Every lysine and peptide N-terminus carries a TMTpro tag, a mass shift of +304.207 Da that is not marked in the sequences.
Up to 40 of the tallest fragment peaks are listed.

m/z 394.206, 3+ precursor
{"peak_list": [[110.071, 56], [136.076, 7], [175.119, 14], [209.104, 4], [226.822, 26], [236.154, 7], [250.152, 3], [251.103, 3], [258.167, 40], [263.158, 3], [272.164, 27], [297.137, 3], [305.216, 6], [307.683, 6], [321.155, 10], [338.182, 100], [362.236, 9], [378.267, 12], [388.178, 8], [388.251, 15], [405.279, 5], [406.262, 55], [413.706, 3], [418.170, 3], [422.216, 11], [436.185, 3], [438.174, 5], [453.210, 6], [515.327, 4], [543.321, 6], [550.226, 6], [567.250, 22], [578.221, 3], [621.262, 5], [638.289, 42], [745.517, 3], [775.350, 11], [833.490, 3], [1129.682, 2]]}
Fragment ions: H immonium = 110.07; Y immonium = 136.08; y(1) = 175.12; int. HA = 209.10; b(2)-H2O^2 = 263.16; b(2)^2 = 272.16; tag ion = 305.22; b(3)^2 = 307.68; y(2)-NH3 = 321.16; y(2) = 338.18; a(1) = 378.27; y(6)^2 = 388.18; b(1) = 406.26; b(5)-NH3^2 = 413.71; b(5)^2 = 422.22; y(3)-NH3 = 436.19; int. HAND = 438.17; y(3) = 453.21; a(2) = 515.33; b(2) = 543.32; y(4)-NH3 = 550.23; y(4) = 567.25; y(5)-NH3 = 621.26; y(5) = 638.29; y(6) = 775.35
Interpretation: THANDYR, probability 99%
Molecular formula: C44[13C]7H78N14[15N]2O16
Monoisotopic mass: 1179.5957 Da
Matched intensity: 78%
Backbone bonds with an ion: 6 of 6
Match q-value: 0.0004
Residues the ladder does not order: none

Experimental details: The proteins were cleaved with trypsin. What were the spectra measured on? Orbitrap Fusion Lumos.